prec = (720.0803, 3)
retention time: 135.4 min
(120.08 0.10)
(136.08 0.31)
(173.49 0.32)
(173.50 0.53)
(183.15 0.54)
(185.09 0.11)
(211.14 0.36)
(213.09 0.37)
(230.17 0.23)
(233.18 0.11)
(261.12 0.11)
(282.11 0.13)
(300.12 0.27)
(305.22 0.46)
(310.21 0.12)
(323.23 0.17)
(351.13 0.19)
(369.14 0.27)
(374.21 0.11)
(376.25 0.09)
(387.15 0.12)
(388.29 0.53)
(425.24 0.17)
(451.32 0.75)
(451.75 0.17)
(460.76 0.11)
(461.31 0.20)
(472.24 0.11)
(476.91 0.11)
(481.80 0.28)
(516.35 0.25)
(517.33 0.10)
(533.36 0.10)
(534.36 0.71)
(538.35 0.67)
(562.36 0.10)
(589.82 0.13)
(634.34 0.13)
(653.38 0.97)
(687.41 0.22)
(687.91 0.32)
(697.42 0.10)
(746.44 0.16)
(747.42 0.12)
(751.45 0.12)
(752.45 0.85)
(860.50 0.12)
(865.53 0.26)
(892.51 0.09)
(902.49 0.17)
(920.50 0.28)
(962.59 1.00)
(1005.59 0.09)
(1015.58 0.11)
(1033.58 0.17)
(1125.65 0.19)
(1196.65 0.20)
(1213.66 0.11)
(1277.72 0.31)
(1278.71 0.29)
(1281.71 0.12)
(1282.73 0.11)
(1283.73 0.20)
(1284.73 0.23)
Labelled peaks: y1+ (451.32); y2+ (538.35); y3+ (653.38); y4+ (752.45); y5+ (865.53); y6+ (962.59); y6++ (481.80); y7+ (1125.65); b2+ (534.36); b4+ (746.44); b6+ (920.50); b6++ (460.76); b7+ (1033.58); b8+ (1196.65); b2-H2O+ (516.35); b2-NH3+ (517.33); b6-H2O+ (902.49); b6-H2O++ (451.75); b7-H2O+ (1015.58); b8-H2O++ (589.82); a6+ (892.51); a7+ (1005.59); PL-CO internal (183.15); PD-CO internal (185.09); PL internal (211.14); PD internal (213.09); YP internal (261.12); PDS-H2O internal (282.11); PDS internal (300.12); PLV internal (310.21); IYP internal (374.21); PDSS internal (387.15); PLVD internal (425.24); Y immonium (136.08); whole tag (305.22)
Possible sequences:
#1 TK[+304.2071]PDSSIYPLVDSK[+304.2071] (0.99)
Formula: C85[13C]14H162N18[15N]4O30
Matched intensity: 66%
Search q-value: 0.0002
Protein match: Serine/arginine repetitive matrix protein 2 (Srrm2, Q8BTI8)
Observed mass: 2157.219 Da

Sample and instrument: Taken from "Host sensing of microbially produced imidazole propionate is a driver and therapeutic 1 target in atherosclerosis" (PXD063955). The biological source of the sample is Mus musculus. Digestion was done with trypsin. Peptides were fragmented with HCD and the spectra were recorded on Orbitrap Fusion.